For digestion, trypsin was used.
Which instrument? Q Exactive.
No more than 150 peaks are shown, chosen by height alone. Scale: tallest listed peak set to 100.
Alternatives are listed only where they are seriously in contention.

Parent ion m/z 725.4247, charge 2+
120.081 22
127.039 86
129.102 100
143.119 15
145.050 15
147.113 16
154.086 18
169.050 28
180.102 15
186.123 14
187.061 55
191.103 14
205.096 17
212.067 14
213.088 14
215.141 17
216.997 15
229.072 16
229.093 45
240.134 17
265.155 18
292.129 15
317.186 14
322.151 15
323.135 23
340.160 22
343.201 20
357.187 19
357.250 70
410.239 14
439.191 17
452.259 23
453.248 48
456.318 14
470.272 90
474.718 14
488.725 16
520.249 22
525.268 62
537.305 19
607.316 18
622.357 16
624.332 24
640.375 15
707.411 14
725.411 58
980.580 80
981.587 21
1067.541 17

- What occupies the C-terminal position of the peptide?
  That is lysine (K).

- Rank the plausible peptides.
  NNKIPVNVDVPIK, 0.99

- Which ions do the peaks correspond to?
  147.113 -> y1, 357.250 -> y3, 456.318 -> y4, 980.580 -> y9, 229.093 -> b2, 357.187 -> b3, 470.272 -> b4, 129.102 -> y1-H2O, 212.067 -> b2-NH3, 340.160 -> b3-NH3, 452.259 -> b4-H2O, 453.248 -> b4-NH3, 410.239 -> internal PVNV, 525.268 -> internal PVNVD, 624.332 -> internal PVNVDV, 981.587 -> y9 isotope

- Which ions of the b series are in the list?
  b2, b3 and b4.

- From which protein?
  Uncharacterized protein (AFUA_4G09310, Q4WPH8, Aspergillus fumigatus), residues 170 to 182.

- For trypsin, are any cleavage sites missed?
  1, on the C-terminal side of K3.